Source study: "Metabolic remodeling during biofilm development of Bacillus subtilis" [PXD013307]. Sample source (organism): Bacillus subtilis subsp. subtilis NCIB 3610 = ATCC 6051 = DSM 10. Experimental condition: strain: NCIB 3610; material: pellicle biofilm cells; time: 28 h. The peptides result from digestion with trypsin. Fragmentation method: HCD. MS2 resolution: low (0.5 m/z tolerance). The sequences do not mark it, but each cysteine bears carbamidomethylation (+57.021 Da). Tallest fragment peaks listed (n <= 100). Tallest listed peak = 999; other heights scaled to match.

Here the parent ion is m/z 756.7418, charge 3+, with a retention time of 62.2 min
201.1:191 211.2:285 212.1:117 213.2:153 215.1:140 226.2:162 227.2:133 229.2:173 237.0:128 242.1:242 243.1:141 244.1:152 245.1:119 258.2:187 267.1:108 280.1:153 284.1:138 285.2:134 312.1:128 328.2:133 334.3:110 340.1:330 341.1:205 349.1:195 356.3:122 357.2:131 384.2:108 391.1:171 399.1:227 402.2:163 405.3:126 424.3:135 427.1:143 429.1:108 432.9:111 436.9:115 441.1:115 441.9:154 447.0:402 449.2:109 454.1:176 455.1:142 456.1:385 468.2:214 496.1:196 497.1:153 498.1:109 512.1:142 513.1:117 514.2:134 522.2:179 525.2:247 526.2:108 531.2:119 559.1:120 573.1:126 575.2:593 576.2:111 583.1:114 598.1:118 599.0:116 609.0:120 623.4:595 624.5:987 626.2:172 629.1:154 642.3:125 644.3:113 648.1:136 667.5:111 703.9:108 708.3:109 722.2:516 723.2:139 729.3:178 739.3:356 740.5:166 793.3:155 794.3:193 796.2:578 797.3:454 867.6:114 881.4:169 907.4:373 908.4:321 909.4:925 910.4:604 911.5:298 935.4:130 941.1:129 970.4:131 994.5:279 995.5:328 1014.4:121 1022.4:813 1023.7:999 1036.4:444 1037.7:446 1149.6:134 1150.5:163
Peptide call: YREFAELIPIENAVTYLAR
Match confidence: secure, 99%
Chemical formula: C105H162N26O30 | Taxon: Bacillus subtilis | Observed mass: 2267.204 Da | Stretches of unproven order: Y1-E3, F4-E6, Y16-R19
Peaks accounted for: [(449.2, "b3"), (522.2, "y4"), (575.2, "y10 2+"), (623.4, "y5"), (722.2, "y6"), (723.2, "y6 iso1"), (793.3, "y7"), (796.2, "b6"), (907.4, "y8"), (909.4, "b7"), (1022.4, "b8"), (1036.4, "y9"), (1149.6, "y10")]